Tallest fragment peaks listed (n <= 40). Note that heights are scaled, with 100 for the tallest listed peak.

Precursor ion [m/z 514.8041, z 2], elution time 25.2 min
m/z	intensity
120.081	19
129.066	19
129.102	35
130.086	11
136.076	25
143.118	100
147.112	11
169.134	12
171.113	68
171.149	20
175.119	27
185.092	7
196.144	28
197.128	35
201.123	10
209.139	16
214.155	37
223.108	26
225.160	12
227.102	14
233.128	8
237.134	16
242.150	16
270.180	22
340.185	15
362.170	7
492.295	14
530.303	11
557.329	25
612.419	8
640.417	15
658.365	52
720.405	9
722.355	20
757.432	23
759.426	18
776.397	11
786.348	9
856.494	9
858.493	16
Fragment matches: a2 = 143.118; b2 = 171.113; y1-H2O = 129.102; y5 = 557.329; b3 = 270.180; y7 = 759.426; y8 = 858.493; PEI internal = 340.185; y1 = 147.112; y1-NH3 = 130.086; y2-NH3 = 201.123
Top hit: AVVTTPEIAK
ID confidence: confident, 99%
Matched intensity: 39%
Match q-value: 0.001
Protein match: Alanine--glyoxylate aminotransferase 2, mitochondrial (Agxt2, Q3UEG6)
Residues: 359-368

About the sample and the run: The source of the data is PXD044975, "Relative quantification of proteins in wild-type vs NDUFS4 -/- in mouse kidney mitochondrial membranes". The sample was prepared from Mus musculus. Experimental condition: material: kidney mitochondrial membranes; genotype: wild type; health: healthy; time: age 4-5 weeks. Protease: trypsin. Acquisition details: instrument Q Exactive HF, fragmentation HCD.